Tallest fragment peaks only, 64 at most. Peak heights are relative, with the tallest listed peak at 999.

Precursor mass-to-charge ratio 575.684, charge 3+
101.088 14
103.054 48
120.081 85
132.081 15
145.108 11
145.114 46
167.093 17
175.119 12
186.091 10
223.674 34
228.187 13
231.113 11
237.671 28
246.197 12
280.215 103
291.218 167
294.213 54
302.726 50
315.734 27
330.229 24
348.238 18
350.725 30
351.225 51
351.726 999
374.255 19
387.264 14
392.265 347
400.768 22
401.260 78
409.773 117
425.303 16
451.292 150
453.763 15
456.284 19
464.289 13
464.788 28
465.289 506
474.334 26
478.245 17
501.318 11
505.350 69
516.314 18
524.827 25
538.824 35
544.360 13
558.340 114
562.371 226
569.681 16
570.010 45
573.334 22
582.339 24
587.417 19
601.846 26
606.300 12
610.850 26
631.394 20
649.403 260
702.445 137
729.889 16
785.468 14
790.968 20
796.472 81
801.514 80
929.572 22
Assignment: [+144.1021]-GK[+144.1021]LDVQFSGLTK[+144.1021], probability 99%
Modifications: an iTRAQ 4-plex tag on the N-terminus, an iTRAQ 4-plex tag on K2 and an iTRAQ 4-plex tag on K12 | Formula: C70[13C]9H133N18[15N]3O21 | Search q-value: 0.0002 | Protein match: Filamin-A (FLNA, P21333) | Order not shown by the fragments: G1-K2
Peaks accounted for:
- 291.218: y1 +K[+144.1021]
- 392.265: y2 +T
- 505.350: y3 +L
- 562.371: y4 +G
- 649.403: y5 +S
- 796.472: y6 +F
- 474.334: b2 +[+144.1021]-GK[+144.1021]
- 237.671: b2++
- 587.417: b3 +L
- 294.213: b3++
- 702.445: b4 +D
- 351.726: b4++
- 801.514: b5 +V
- 401.260: b5++
- 929.572: b6 +Q
- 465.289: b6++
- 538.824: b7++ +F
- 582.339: b8++ +S
- 610.850: b9++ +G
- 374.255: y2-H2O
- 544.360: y4-H2O
- 631.394: y5-H2O
- 453.763: y7-H2O++
- 456.284: b6-H2O++
- 573.334: b8-H2O++
- 601.846: b9-H2O++
- 569.681: precursor-H2O+++
- 570.010: precursor-NH3+++
- 501.318: internal-K[+144.1021]LD
- 120.081: immonium F

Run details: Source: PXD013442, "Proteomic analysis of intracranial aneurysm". Taxon: Homo sapiens. The digestion used trypsin. The peptide ions were fragmented by HCD; the mass spectrometer was LTQ Orbitrap.